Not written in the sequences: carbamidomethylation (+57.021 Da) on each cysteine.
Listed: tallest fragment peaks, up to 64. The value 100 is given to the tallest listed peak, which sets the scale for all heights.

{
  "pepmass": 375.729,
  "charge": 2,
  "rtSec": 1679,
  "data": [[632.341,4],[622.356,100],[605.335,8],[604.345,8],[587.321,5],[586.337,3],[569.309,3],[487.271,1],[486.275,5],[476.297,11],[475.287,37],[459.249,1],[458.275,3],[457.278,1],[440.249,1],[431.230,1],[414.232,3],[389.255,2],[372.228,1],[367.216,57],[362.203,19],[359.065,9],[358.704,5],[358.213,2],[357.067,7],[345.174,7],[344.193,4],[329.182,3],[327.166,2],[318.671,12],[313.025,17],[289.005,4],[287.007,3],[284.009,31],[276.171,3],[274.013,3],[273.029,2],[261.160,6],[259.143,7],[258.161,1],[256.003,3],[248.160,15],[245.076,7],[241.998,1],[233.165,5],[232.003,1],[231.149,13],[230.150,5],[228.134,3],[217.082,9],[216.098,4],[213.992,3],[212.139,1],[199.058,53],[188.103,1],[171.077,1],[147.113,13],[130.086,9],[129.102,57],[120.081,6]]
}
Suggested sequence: KFLNTK [99%]
Formula: C35H59N9O9
Backbone bonds with an ion: 5 of 5
Species: Homo sapiens
Precursor neutral mass: 749.443 Da
Residues the ladder does not order: none
Peak labels: 147.11 -> y1; 248.16 -> y2; 362.20 -> y3; 475.29 -> y4; 622.36 -> y5; 276.17 -> b2; 389.26 -> b3; 604.35 -> b5; 129.10 -> y1-H2O; 130.09 -> y1-NH3; 230.15 -> y2-H2O; 344.19 -> y3-H2O; 345.17 -> y3-NH3; 457.28 -> y4-H2O; 605.34 -> y5-NH3; 258.16 -> b2-H2O; 259.14 -> b2-NH3; 372.23 -> b3-NH3; 486.28 -> b4-NH3; 586.34 -> b5-H2O; 587.32 -> b5-NH3; 367.22 -> precursor-NH3++; 188.10 -> NT-CO internal; 216.10 -> NT internal; 228.13 -> LN internal; 233.17 -> FL-CO internal; 261.16 -> FL internal; 329.18 -> LNT internal; 120.08 -> imm F

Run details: Taxon: Homo sapiens. Proteolysis was carried out with trypsin. Ions fragmented via HCD.